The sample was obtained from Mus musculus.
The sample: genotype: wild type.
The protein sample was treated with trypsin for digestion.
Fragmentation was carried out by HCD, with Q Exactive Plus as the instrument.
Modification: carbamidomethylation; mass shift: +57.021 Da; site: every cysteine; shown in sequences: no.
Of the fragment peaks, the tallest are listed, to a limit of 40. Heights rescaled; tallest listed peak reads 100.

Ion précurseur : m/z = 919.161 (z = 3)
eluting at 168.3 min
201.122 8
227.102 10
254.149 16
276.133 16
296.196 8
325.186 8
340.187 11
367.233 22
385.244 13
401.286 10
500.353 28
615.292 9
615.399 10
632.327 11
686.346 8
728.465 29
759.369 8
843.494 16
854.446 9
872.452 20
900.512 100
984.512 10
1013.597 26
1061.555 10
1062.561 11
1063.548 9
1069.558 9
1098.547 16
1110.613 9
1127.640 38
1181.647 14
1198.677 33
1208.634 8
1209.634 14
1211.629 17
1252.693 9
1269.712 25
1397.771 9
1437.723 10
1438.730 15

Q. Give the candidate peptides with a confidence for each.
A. IALSLMDQPELFQAANLGDLDVLLR, probability 98%

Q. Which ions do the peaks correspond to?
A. 401.29 (y3) | 500.35 (y4) | 728.47 (y6) | 843.49 (y7) | 900.51 (y8) | 1013.60 (y9) | 1127.64 (y10) | 1198.68 (y11) | 1269.71 (y12) | 1397.77 (y13) | 385.24 (b4) | 872.45 (b8) | 1098.55 (b10) | 1211.63 (b11) | 1110.61 (y10-NH3) | 1181.65 (y11-NH3) | 1252.69 (y12-NH3) | 367.23 (b4-H2O) | 854.45 (b8-H2O) | 201.12 (internal LS) | 227.10 (internal PE) | 276.13 (internal FQ) | 340.19 (internal PEL) | 686.35 (internal PELFQA)